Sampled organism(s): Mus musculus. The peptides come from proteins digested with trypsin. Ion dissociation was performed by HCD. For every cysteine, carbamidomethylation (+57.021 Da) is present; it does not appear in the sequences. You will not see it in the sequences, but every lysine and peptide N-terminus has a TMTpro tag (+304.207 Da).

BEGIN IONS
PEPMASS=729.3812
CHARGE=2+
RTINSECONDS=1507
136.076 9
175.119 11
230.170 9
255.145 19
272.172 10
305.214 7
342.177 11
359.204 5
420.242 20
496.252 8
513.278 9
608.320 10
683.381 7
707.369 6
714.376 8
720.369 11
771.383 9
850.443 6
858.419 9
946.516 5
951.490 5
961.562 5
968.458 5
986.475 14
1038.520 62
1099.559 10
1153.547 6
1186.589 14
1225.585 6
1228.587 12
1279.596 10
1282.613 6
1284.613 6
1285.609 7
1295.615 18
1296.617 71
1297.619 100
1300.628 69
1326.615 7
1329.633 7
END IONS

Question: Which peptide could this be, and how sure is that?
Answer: DSTYSQLSPR [confident, 99%]

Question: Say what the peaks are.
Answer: 136.076 is imm(Y); 175.119 is y1; 255.145 is y2-17; 272.172 is y2; 305.214 is tag ion; 342.177 is y3-17; 359.204 is y3; 420.242 is b1; 608.320 is b3; 720.369 is prec-18^2; 771.383 is b4; 850.443 is y7; 858.419 is b5; 951.490 is y8; 968.458 is b6-18; 986.475 is b6; 1038.520 is y9; 1099.559 is b7; 1186.589 is b8

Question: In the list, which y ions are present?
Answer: y1, y2, y3, y7, y8 and y9.